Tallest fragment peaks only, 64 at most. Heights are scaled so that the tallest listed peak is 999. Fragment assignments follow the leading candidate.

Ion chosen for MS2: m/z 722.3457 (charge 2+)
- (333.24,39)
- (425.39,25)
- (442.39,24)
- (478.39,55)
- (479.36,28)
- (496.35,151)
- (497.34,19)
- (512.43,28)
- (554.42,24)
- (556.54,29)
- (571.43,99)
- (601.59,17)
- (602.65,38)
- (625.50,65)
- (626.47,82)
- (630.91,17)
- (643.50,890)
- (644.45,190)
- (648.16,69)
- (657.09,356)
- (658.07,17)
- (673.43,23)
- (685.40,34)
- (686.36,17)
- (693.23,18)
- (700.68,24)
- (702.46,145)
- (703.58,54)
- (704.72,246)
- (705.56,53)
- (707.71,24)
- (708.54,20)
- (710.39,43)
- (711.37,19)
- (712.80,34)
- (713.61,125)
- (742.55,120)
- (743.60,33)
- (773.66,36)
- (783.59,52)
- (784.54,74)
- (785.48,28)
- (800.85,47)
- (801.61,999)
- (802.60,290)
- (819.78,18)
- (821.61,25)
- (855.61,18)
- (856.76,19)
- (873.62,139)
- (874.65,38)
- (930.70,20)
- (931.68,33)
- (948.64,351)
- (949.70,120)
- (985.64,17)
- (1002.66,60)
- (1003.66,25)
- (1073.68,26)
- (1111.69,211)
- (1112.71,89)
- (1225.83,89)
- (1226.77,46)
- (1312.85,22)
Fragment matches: 333.24 (y3) | 425.39 (b4-NH3) | 442.39 (b4) | 478.39 (y4-H2O) | 496.35 (y4) | 497.34 (y4 iso1) | 554.42 (b5-NH3) | 571.43 (b5) | 625.50 (y5-H2O) | 626.47 (y5-NH3) | 643.50 (y5) | 644.45 (y5 iso1) | 685.40 (b6-NH3) | 686.36 (b6-NH3 iso1) | 702.46 (b6) | 703.58 (b6 iso1) | 713.61 (precursor-H2O²⁺) | 742.55 (y6) | 743.60 (y6 iso1) | 773.66 (a7) | 783.59 (b7-H2O) | 784.54 (b7-NH3) | 785.48 (b7-NH3 iso1) | 801.61 (b7) | 802.60 (b7 iso1) | 855.61 (y7-H2O) | 873.62 (y7) | 874.65 (y7 iso1) | 930.70 (b8-H2O) | 931.68 (b8-NH3) | 948.64 (b8) | 949.70 (b8 iso1) | 985.64 (y8-NH3) | 1002.66 (y8) | 1003.66 (y8 iso1) | 1073.68 (y9) | 1111.69 (b9) | 1112.71 (b9 iso1) | 1225.83 (b10) | 1226.77 (b10 iso1) | 1312.85 (b11)
Possible peptides:
1. QELAEMVFYNSI: 0.99
PTMs: none
Formula: C65H98N14O21S
Precursor mass error: +1.2 ppm
Share of listed intensity explained: 80%

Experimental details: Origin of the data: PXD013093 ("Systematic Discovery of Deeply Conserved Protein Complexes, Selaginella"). The sample was obtained from Selaginella moellendorffii. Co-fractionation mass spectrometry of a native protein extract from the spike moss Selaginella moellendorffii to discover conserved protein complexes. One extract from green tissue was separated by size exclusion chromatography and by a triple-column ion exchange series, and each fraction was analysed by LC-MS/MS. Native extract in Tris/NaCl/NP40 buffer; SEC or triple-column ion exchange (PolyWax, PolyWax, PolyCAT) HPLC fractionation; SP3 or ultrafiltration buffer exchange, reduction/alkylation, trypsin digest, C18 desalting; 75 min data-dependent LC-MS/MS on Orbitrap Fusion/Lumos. The sample: run type: fraction series; material: green tissue; extract: native protein extract, size exclusion chromatography; fraction: SEC fraction 20. Protein cleavage by trypsin. Instrument used: Orbitrap Fusion Lumos. The fragment scans are low resolution (about ±0.5 m/z).